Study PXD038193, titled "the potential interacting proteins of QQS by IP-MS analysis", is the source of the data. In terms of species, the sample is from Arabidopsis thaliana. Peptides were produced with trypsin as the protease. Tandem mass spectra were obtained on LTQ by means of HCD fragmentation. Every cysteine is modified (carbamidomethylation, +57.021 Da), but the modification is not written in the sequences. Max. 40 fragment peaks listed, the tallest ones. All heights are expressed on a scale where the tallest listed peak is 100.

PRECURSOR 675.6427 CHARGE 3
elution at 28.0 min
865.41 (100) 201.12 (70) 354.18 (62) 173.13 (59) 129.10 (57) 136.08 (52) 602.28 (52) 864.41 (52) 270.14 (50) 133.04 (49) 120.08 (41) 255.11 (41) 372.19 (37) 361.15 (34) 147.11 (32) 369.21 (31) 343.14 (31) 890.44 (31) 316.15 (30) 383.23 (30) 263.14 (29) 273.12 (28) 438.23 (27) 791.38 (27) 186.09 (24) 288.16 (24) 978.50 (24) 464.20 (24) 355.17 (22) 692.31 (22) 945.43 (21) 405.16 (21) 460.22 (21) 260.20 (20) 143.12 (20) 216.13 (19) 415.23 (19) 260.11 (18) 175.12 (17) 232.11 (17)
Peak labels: y1 = 147.11 | y2 = 260.20 | b2 = 201.12 | b3 = 316.15 | y1-H2O = 129.10 | a2 = 173.13 | a3 = 288.16 | imm. C(cam) = 133.04
Proposed sequence: ISDLDSICNGNTDSSADLK (60%); alternatively anything else (40%)
Precursor neutral mass: 2023.906 Da